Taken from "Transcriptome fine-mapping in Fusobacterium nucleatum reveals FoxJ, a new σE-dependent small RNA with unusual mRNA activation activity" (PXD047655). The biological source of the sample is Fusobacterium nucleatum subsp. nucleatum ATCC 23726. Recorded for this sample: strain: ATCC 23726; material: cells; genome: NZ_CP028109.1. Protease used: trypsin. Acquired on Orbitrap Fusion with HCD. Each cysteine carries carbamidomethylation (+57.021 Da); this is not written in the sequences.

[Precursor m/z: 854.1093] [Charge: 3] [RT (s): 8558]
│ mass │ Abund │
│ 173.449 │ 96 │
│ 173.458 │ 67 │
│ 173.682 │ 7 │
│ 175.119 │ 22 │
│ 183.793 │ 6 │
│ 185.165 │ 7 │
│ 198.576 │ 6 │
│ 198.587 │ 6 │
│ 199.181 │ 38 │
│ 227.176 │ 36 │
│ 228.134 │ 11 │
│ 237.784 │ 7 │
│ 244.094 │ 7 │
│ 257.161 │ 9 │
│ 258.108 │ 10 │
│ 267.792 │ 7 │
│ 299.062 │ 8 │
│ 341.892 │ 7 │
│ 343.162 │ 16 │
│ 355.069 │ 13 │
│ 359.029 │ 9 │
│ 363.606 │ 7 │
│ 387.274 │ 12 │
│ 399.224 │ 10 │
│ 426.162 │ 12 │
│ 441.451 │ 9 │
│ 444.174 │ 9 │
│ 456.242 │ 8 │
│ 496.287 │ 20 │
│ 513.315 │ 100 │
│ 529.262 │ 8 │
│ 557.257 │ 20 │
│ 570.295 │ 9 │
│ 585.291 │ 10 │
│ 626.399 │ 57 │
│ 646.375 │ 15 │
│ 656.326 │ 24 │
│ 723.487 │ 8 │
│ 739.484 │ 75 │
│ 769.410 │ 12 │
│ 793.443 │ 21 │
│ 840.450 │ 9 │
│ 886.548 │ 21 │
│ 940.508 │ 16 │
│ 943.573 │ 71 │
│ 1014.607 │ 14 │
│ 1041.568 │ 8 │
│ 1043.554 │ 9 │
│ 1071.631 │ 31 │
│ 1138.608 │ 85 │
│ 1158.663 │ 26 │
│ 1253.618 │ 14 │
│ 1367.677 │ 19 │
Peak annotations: 175.119 y1 +R, 513.315 y5, 257.161 y5++, 626.399 y6 +L, 739.484 y7 +I, 886.548 y8 +F, 943.573 y9 +G, 1014.607 y10 +A, 1071.631 y11 +G, 1158.663 y12 +S, 258.108 b3 +AGE, 444.174 b5 +AD, 557.257 b6 +L, 656.326 b7 +V, 769.410 b8 +I, 840.450 b9 +A, 496.287 y5-NH3, 426.162 b5-H2O, 529.262 a6, 199.181 internal IL-CO, 227.176 internal IL, 399.224 internal ADLV
Putative peptide: AGEADLVIAGGTESMSGAGFILPGAIR, probability 0.99
Theoretical neutral mass: 2559.3003 Da | Error: +2.3 ppm | Protein match: Acetyl-CoA C-acetyltransferase (atoB, D5RE94) | Protein positions: 104-130 | Order taken from the database: A1-E3, A4-D5, G10-M15, P23-I26